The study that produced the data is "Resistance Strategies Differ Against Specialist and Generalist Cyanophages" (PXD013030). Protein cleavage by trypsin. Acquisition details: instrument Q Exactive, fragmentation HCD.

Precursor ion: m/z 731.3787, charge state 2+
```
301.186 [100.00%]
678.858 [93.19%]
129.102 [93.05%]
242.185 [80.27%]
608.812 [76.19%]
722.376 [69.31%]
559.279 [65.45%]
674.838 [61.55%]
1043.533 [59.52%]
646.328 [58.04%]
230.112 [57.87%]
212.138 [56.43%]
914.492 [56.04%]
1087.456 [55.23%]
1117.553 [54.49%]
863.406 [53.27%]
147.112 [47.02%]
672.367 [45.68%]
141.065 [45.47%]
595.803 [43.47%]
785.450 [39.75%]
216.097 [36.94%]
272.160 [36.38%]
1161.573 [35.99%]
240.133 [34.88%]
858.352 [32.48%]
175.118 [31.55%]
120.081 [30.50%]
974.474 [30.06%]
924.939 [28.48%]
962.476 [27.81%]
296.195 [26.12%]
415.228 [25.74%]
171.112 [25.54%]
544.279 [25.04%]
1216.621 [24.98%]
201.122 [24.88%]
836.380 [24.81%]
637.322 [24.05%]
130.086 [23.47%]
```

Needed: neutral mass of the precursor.
Take the m/z, subtract 1.00728, multiply what remains by 2, and you get 1460.743 Da.

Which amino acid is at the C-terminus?
Lysine, written K.

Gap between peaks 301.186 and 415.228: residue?
The gap comes to 114.042. The residue that fits is asparagine (N), residue mass 114.043.

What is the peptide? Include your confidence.
#1 LGTFEELKENPGK [99%]

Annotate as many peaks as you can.
301.186 [y3], 129.102 [y1-H2O], 242.185 [int. LK], 722.376 [prec-H2O(2+)], 674.838 [y12(2+)], 1043.533 [y9], 646.328 [y11(2+)], 914.492 [y8], 147.112 [y1], 672.367 [y6], 595.803 [y10(2+)], 785.450 [y7], 272.160 [b3], 1161.573 [b10], 120.081 [immonium F], 415.228 [y4], 171.112 [b2], 637.322 [y11-H2O(2+)], 130.086 [y1-NH3]

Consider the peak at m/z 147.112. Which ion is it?
Ion: y1. m/z: 147.112. Corresponds to the last residue (K), charge 1+.

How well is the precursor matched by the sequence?
The theoretical m/z is 731.3828, which gives an error of -5.6 ppm.

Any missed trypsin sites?
Yes: after K8 (1 in all).

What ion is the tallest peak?
m/z 301.186 is assigned as y3, that is, the last 3 residues (PGK), charge 1+.